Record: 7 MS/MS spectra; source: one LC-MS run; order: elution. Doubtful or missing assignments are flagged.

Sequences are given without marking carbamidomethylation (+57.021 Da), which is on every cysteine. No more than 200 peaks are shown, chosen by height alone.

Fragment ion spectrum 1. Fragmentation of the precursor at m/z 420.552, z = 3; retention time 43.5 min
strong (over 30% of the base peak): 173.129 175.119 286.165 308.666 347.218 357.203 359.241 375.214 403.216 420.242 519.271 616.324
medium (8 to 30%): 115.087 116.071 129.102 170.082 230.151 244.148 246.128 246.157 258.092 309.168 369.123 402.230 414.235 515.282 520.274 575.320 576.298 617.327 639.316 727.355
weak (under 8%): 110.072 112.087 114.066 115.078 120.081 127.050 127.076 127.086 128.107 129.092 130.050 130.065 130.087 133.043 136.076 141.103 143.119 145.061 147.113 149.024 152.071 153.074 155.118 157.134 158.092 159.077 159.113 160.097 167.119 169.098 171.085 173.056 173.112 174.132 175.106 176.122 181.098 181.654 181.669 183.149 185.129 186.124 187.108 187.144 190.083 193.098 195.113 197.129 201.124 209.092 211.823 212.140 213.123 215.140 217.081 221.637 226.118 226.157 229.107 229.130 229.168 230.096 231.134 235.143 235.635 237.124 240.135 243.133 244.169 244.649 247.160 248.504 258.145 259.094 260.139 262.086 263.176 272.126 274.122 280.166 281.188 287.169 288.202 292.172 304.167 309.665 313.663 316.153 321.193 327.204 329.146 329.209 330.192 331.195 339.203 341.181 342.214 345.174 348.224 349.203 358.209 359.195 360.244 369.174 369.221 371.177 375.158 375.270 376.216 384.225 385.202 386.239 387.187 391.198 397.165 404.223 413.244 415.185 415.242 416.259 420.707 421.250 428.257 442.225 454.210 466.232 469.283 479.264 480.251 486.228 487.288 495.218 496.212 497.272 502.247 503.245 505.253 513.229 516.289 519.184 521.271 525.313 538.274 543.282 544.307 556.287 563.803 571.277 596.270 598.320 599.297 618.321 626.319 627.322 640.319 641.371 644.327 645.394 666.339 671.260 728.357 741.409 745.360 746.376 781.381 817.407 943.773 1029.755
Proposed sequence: TKN[Deamidated]GIEPCIAR (prob. 0.95)
Formula: C52H90N16O18S; Calculated mass: 1258.6340 Da; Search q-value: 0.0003; Protein: Isocitrate lyase (icl, P9WKK7)
Fragment ions:
* 112.087 = immonium R-NH3
* 133.043 = immonium C(cam)
* 158.092 = y1-NH3
* 175.119 = y1
* 176.122 = y1 isotope
* 212.140 = b2-H2O
* 213.123 = b2-NH3
* 229.130 = y2-NH3
* 230.151 = b2
* 246.157 = y2
* 247.160 = y2 isotope
* 258.145 = b5^2+
* 260.139 = y4^2+
* 308.666 = y5^2+
* 309.168 = y5^2+ isotope
* 313.663 = b6-H2O^2+
* 342.214 = y3-NH3
* 345.174 = b3
* 359.241 = y3
* 360.244 = y3 isotope
* 371.177 = int. PCI
* 414.235 = int. KN[Deamidated]GI
* 415.185 = int. N[Deamidated]GIE
* 415.242 = int. KN[Deamidated]GI isotope
* 487.288 = a5
* 497.272 = b5-H2O
* 502.247 = y4-NH3
* 515.282 = b5
* 516.289 = b5 isotope
* 519.271 = y4
* 520.274 = y4 isotope
* 599.297 = y5-NH3
* 616.324 = y5
* 617.327 = y5 isotope
* 626.319 = b6-H2O
* 627.322 = b6-H2O isotope
* 644.327 = b6
* 727.355 = y6-H2O
* 728.357 = y6-H2O isotope
* 745.360 = y6

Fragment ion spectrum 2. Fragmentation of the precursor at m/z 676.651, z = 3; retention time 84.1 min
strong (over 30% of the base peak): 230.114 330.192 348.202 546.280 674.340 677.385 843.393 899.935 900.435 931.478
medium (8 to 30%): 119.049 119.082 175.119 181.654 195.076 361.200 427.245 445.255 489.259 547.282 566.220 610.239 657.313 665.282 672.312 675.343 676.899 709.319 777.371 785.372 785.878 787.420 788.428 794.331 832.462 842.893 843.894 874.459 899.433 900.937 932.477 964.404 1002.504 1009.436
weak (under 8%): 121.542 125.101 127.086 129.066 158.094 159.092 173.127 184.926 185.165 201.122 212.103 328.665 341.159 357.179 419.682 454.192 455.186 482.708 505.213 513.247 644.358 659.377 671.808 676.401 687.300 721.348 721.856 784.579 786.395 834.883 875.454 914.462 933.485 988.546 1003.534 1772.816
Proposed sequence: TQIDQVESTAGSLQGQWR with an aluminium ion in place of three protons (+23.958 Da); the site is not settled (prob. 0.90)
Protein: ESAT-6-like protein EsxB (esxB, P9WNK5)
Fragment ions:
* 129.066 = int. AG
* 158.094 = y1-NH3
* 159.092 = immonium W
* 175.119 = y1
* 201.122 = int. SL
* 212.103 = b2-H2O
* 230.114 = b2
* 357.179 = int. QID
* 361.200 = y2
* 489.259 = y3
* 546.280 = y4
* 547.282 = y4 isotope
* 657.313 = y5-NH3
* 672.312 = y12^2+
* 674.340 = y5
* 675.343 = y5 isotope
* 785.878 = y14^2+
* 787.420 = y6
* 788.428 = y6 isotope
* 843.393 = y15^2+
* 843.894 = y15^2+ isotope
* 874.459 = y7
* 899.935 = y16^2+
* 900.435 = y16^2+ isotope
* 900.937 = y16^2+ 2nd isotope
* 914.462 = y8-NH3
* 931.478 = y8
* 932.477 = y8 isotope
* 933.485 = y8 2nd isotope
* 1002.504 = y9

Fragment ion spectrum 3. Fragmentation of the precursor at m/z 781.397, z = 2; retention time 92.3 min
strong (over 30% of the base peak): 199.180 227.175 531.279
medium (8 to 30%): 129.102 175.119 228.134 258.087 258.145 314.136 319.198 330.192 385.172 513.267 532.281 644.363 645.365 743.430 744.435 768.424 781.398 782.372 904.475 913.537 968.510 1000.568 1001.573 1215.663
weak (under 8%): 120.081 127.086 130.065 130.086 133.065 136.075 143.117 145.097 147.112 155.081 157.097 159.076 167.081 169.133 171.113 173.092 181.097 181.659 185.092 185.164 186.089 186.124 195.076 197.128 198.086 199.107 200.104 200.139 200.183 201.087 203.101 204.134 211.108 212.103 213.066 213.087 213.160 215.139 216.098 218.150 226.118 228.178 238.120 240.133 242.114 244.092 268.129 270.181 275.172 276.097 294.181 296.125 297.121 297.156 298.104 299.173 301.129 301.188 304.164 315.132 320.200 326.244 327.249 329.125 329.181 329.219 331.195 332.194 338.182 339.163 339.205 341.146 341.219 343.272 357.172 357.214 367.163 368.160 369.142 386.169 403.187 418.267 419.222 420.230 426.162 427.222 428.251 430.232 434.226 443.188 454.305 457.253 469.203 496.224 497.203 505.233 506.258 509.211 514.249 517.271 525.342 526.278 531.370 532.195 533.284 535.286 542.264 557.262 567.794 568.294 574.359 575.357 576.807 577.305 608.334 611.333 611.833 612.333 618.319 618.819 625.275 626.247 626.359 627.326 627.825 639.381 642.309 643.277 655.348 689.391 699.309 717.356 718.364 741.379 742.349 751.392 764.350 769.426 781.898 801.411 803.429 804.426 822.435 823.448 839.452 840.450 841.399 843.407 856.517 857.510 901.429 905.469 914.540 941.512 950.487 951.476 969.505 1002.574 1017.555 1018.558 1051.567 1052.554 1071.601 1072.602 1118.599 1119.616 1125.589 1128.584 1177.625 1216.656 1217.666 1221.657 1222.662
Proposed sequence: AENARM[Oxidation]VVNIDNAK via the M+1 peak (prob. 0.30); or anything else (prob. 0.70)
Fragment ions:
* 129.102 = y1-H2O
* 130.086 = y1-NH3
* 147.112 = y1
* 173.092 = a2
* 200.139 = y2-H2O
* 201.087 = b2
* 218.150 = y2
* 297.121 = b3-H2O
* 298.104 = b3-NH3
* 315.132 = b3
* 332.194 = y3
* 368.160 = b4-H2O
* 369.142 = b4-NH3
* 386.169 = b4
* 542.264 = b5
* 823.448 = b8-CH4SO

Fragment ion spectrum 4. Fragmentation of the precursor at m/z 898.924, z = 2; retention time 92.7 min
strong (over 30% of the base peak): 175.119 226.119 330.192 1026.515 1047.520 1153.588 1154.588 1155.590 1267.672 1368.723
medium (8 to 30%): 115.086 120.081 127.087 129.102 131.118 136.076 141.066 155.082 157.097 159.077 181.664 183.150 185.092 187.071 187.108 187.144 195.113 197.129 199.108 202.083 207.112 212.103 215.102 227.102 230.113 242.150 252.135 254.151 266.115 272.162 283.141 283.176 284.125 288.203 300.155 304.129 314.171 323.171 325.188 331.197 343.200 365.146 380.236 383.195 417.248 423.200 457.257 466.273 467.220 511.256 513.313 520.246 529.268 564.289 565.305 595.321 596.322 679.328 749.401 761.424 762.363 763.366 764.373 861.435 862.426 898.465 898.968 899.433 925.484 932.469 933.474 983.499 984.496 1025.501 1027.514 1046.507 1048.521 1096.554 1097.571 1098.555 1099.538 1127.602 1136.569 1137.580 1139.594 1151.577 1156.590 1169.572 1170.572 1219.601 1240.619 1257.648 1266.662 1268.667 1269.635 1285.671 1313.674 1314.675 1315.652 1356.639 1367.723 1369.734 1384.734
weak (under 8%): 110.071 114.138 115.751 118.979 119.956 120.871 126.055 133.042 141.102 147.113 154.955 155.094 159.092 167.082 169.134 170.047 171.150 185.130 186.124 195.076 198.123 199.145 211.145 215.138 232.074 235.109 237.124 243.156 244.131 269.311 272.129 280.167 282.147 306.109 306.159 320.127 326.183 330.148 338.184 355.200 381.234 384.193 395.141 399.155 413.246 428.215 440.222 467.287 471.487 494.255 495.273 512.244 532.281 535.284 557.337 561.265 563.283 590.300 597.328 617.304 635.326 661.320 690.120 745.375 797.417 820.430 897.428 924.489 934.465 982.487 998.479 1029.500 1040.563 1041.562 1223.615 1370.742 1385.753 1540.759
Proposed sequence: SNYYVADYAGSVSIMR via the M+1 peak (prob. 0.60); or anything else (prob. 0.40)
Fragment ions:
* 136.076 = immonium Y
* 175.119 = y1
* 202.083 = b2
* 306.159 = y2
* 365.146 = b3
* 749.401 = y7
* 820.430 = y8
* 983.499 = y9
* 984.496 = y9 isotope
* 1169.572 = y11
* 1170.572 = y11 isotope

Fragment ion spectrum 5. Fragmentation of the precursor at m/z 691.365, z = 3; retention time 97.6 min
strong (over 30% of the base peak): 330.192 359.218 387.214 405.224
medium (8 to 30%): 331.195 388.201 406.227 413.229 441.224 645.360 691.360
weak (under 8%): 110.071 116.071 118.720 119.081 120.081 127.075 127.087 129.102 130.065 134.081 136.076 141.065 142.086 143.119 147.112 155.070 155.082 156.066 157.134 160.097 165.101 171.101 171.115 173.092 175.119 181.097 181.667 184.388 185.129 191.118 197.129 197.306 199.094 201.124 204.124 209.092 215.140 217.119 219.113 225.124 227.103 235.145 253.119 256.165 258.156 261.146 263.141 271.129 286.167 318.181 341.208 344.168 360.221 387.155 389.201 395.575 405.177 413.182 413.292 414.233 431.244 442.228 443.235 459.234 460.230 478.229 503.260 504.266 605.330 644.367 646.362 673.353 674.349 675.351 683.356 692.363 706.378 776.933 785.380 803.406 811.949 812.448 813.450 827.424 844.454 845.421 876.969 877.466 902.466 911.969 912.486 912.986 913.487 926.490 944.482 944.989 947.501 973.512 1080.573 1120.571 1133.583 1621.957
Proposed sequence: unassigned

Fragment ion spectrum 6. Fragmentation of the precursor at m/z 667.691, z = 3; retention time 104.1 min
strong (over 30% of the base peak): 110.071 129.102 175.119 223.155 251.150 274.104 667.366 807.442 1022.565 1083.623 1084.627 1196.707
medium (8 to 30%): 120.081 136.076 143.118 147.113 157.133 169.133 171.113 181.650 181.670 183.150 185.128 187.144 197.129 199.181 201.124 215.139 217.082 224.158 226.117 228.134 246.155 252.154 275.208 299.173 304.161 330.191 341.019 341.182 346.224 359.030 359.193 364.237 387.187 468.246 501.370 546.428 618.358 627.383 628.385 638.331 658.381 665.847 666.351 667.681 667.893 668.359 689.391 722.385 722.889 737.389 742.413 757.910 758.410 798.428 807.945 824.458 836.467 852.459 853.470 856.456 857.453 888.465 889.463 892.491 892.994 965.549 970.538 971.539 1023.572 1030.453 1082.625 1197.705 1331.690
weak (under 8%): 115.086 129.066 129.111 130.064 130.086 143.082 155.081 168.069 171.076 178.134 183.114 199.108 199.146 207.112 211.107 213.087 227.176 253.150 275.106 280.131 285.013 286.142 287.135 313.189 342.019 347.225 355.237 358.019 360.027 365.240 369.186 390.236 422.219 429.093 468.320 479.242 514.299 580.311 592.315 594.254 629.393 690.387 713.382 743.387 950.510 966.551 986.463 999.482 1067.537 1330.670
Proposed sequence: TDGIVALGGGHGLYATLSAAR via the M+1 peak (prob. 0.99)
Formula: C87H142N26O28; Calculated mass: 1999.0487 Da; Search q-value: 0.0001; Protein: Putative gluconeogenesis factor (Rv1422, P9WMU5)
Fragment ions:
* 110.071 = immonium H
* 136.076 = immonium Y
* 175.119 = y1
* 217.082 = b2
* 228.134 = int. LGG
* 246.155 = y2
* 274.104 = b3
* 275.106 = b3 isotope
* 286.142 = int. DGI
* 299.173 = int. ALGG
* 359.193 = a4
* 387.187 = b4
* 468.246 = b5-H2O
* 580.311 = y11^2+
* 618.358 = y6
* 665.847 = y14^2+
* 666.351 = y14^2+ isotope
* 689.391 = y7
* 713.382 = y15-H2O^2+
* 722.385 = y15^2+
* 722.889 = y15^2+ isotope
* 757.910 = y16^2+
* 758.410 = y16^2+ isotope
* 798.428 = y17-H2O^2+
* 807.442 = y17^2+
* 807.945 = y17^2+ isotope
* 852.459 = y8
* 892.491 = y19^2+
* 892.994 = y19^2+ isotope
* 965.549 = y9
* 966.551 = y9 isotope
* 1022.565 = y10
* 1023.572 = y10 isotope
* 1330.670 = y14

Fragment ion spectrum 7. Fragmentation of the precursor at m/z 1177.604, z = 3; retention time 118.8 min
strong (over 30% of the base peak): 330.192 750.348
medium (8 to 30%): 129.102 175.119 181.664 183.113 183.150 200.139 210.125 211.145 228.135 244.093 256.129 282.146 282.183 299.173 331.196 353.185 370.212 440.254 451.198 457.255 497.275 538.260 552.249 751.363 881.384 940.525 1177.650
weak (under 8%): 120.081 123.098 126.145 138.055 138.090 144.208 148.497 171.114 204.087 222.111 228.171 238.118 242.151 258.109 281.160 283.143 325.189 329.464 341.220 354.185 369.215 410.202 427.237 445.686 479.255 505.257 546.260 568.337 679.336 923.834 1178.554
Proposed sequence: QVAAGEPLPSALAGVPLALKDVFTTSDMPTTCGSK via the M+1 peak (prob. 0.60); or anything else (prob. 0.40)
Fragment ions:
* 120.081 = immonium F
* 129.102 = y1-H2O
* 200.139 = a2
* 210.125 = b2-H2O
* 228.135 = b2
* 238.118 = int. PSA-H2O
* 242.151 = int. VAA
* 256.129 = int. PSA
* 258.109 = int. AGE
* 281.160 = b3-H2O
* 282.146 = b3-NH3
* 282.183 = int. PLA
* 299.173 = b3
* 325.189 = int. AGVP
* 341.220 = int. LAGV
* 353.185 = b4-NH3
* 369.215 = int. LPSA
* 370.212 = b4
* 410.202 = b5-NH3
* 427.237 = b5
* 440.254 = int. PSALA
* 451.198 = y4
* 497.275 = int. PSALAG
* 538.260 = b6-H2O
* 552.249 = y5
* 750.348 = y7
* 881.384 = y8

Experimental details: Organism(s): Mycobacterium tuberculosis H37Rv. Protease: trypsin. MS/MS acquired on Orbitrap Eclipse.